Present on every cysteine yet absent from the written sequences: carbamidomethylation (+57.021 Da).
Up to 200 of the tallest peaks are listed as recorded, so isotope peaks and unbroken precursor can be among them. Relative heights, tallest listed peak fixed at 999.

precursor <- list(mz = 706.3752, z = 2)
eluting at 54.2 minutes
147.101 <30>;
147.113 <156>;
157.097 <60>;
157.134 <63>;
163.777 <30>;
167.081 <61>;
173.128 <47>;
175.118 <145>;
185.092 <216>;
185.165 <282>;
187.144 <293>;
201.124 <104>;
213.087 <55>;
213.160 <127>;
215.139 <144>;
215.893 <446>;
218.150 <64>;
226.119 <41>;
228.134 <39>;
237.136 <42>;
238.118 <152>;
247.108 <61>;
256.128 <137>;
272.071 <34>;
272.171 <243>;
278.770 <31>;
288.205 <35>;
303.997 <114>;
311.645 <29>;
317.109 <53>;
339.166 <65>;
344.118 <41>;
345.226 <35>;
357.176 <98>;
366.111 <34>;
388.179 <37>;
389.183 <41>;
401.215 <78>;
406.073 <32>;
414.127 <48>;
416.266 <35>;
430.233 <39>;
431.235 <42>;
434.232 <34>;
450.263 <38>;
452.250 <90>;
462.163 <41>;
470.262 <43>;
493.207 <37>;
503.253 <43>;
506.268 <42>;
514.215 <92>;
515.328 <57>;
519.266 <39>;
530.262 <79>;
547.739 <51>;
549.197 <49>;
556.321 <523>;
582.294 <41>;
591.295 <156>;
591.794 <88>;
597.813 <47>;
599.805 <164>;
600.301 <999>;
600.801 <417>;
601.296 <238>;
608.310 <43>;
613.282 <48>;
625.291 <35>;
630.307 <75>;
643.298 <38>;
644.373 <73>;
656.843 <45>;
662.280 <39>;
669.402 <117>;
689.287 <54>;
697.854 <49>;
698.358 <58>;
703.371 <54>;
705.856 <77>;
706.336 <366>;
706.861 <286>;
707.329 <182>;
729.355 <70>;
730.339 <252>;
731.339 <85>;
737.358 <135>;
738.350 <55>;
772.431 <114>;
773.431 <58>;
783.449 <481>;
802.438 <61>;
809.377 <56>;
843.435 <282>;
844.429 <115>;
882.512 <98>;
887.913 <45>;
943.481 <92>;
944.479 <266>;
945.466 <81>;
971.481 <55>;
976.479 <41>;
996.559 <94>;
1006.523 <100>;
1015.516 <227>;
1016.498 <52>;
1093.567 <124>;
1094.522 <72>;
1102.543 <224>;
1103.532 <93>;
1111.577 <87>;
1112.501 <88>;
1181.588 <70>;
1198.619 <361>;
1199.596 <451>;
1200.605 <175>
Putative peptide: VLPSATLEAEQ(+0.98)PR
Certainty: firm, 99%
Modified residues: deamidation on Q11
Molecular formula: C61H102N16O22
Mass error: +0.3 ppm
Share of listed intensity explained: 39%
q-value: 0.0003
Source protein: Superoxide dismutase [Cu-Zn] (SOD3, A0AAA9TFG3)
Position in protein: 124-136
Species: Bos taurus
Peaks accounted for:
175.118 y1
185.165 a2
213.160 b2
238.118 int PSA-H2O
256.128 int PSA
272.171 y2
357.176 int PSAT
401.215 y3
470.262 int PSATL
530.262 y4
591.295 y11-H2O^2+
591.794 y11-H2O^2+ iso1
600.301 y11^2+
600.801 y11^2+ iso1
656.843 y12^2+
697.854 parent-NH3^2+
698.358 parent-NH3^2+ iso1
730.339 y6
731.339 y6 iso1
843.435 y7
882.512 b9
944.479 y8
1015.516 y9
1102.543 y10
1181.588 y11-H2O
1199.596 y11
1200.605 y11 iso1

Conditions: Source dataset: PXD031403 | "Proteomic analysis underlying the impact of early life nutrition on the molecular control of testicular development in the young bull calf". The biological source of the sample is Bos taurus. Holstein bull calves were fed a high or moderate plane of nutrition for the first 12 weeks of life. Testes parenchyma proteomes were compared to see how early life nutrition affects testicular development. Cleavage enzyme: trypsin. MS instrument: Q Exactive | fragmentation: HCD.